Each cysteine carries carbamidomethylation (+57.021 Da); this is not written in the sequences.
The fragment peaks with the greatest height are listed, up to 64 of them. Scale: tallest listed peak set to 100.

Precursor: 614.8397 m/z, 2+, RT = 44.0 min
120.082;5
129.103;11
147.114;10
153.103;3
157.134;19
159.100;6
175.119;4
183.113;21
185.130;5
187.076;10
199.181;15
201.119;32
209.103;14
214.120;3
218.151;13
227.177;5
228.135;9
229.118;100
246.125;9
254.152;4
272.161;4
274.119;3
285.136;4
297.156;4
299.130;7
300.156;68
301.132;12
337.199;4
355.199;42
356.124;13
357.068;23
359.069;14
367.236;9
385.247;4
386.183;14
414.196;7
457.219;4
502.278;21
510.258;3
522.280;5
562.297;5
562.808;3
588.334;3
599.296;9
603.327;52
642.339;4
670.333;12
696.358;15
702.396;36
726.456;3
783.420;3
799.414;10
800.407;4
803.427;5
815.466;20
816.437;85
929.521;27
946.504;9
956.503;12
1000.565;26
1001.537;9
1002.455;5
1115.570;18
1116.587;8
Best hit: LDALNVTFHAK (confidence 99%)
Chemical formula: C56H89N15O16
Calculated monoisotopic mass: 1227.6612 Da
Backbone bonds with an ion: 8 of 10
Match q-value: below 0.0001
From protein: Glycine--tRNA ligase beta subunit (glyS, Q57EW1)
Position in protein: 388-398
Species: Brucella abortus
Order not shown by the fragments: L1-D2, F8-H9
Peak assignments: 120.082 (immonium F), 129.103 (y1-H2O), 147.114 (y1), 157.134 (int(AL-CO)), 185.130 (int(AL)), 209.103 (int(HA)), 214.120 (int(NV)), 218.151 (y2), 228.135 (int(LN)), 229.118 (b2), 272.161 (a3), 285.136 (int(FH)), 300.156 (b3), 337.199 (y3-H2O), 386.183 (int(TFH)), 414.196 (int(DALN)), 457.219 (int(TFHA)), 502.278 (y4), 510.258 (b5-NH3), 603.327 (y5), 702.396 (y6), 799.414 (y7-NH3), 816.437 (y7), 929.521 (y8), 1000.565 (y9)

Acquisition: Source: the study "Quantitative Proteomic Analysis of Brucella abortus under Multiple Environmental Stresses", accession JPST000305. The sample was taken from Brucella abortus. The sample: strain: 104-M; material: cells. Protease for the digest: trypsin. Acquisition was done on Q Exactive.